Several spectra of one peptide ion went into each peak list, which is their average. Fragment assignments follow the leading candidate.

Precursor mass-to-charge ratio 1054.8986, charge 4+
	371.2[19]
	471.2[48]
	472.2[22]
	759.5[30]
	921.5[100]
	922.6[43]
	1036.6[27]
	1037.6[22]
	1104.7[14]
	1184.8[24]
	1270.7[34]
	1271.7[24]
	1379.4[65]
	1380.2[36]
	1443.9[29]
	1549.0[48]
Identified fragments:
371.2  y3-17
471.2  b3
759.5  b12^2
921.5  y7
922.6  y7 13C
1036.6  y8
1037.6  y8 13C
1104.7  y17^2
1184.8  y18^2
1270.7  y10
1271.7  y10 13C
1379.4  y22^2
1443.9  y23^2
1549.0  y25^2
Top candidate: YC[+57.0215]FAW[+15.9949]GC[+57.0215]C[+57.0215]PLEGATC[+57.0215]C[+57.0215]DDHYSC[+57.0215]C[+57.0215]PHDYPIC[+57.0215]NVR
Reliability: probable, 90%
Elemental formula: C175H246N50O57S8
Theoretical neutral mass: 4215.5654 Da
Explained intensity: 90%
Bond coverage: 10 of 32
Residues whose order the peaks leave open: Y1-F3, A4-C8, P9-L10, A13-C15, D17-C23, P24-H25, Y27-R33

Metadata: The sample was obtained from Zea mays. Fragmentation by HCD. Low-resolution MS/MS; allow 0.5 m/z on fragment masses.